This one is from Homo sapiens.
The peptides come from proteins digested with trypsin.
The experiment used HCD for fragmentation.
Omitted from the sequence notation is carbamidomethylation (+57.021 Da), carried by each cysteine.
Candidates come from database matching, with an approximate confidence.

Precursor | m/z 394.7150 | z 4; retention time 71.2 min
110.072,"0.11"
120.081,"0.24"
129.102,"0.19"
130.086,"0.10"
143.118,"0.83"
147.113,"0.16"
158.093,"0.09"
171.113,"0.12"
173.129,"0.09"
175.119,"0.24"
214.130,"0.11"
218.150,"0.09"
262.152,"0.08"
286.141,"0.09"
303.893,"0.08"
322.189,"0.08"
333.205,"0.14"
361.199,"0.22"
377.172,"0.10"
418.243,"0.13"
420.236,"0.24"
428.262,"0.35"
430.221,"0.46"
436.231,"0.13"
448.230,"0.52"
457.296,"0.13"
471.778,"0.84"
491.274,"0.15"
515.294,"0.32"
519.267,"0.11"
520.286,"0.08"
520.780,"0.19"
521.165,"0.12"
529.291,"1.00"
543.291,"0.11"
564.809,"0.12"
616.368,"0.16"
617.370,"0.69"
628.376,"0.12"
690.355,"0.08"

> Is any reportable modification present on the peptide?
Yes, deamidation on N6.

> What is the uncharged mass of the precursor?
The value is 1574.831 Da, the product of (m/z − 1.00728) and 4.

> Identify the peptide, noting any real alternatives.
RGFSAN[Deamidated]SARLPGVSR - almost certain, 99%

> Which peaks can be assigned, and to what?
175.119 y1; 262.152 y2; 418.243 y4; 515.294 y5; 628.376 y6; 428.262 y8^2; 471.778 y9^2; 529.291 y10^2; 564.809 y11^2; 214.130 b2; 361.199 b3; 448.230 b4; 519.267 b5; 158.093 y1-17; 520.286 y10-18^2; 520.780 y10-17^2; 430.221 b4-18; 333.205 a3; 420.236 a4; 491.274 a5; 120.081 F immonium

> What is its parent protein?
Keratin, type II cytoskeletal 6A (KRT6A, P02538), residues 16 to 30; the same sequence is also encoded elsewhere (other genes: 2).

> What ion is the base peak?
For m/z 529.291, the assignment is y10^2: the last 10 residues (NSARLPGVSR), charge 2+.